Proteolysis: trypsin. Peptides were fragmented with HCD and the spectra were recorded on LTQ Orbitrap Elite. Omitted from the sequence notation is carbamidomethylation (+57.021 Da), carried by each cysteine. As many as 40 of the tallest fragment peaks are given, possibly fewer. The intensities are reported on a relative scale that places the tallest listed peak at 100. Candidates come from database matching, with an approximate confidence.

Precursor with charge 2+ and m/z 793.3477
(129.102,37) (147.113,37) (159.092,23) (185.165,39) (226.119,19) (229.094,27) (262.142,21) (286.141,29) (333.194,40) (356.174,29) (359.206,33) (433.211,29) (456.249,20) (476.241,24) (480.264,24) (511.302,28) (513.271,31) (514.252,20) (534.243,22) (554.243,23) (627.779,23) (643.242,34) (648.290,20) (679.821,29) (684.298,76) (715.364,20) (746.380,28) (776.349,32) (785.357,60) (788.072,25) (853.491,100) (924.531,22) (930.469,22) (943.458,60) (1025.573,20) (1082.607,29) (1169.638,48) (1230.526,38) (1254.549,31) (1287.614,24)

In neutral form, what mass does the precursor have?
Neutral mass: 1584.681 Da; formula: (m/z − 1.00728) × 2.

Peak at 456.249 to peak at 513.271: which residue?
That is a gap of 57.022, so it matches glycine (G) (residue mass 57.021).

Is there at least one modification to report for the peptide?
Modifications to report: none.

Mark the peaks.
| m/z | ion |
|---|---|
| 684.298 | y13++ |
| 943.458 | y9 |
| 1230.526 | y12 |
| 129.102 | y1-H2O |
| 147.113 | y1 |
| 643.242 | b6 |
| 513.271 | y5 |
| 356.174 | b3 |
| 262.142 | y2 |
| 456.249 | y4 |

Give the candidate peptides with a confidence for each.
AFHGDDPFGEGPPDK [0.99]

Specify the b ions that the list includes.
b3 and b6.

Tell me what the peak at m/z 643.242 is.
The ion observed at m/z 643.242 is b6. It represents the first 6 residues (AFHGDD), charge 1+.

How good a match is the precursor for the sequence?
Theoretical m/z = 793.3495, thus error = -2.3 ppm.

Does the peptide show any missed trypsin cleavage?
Count: 0.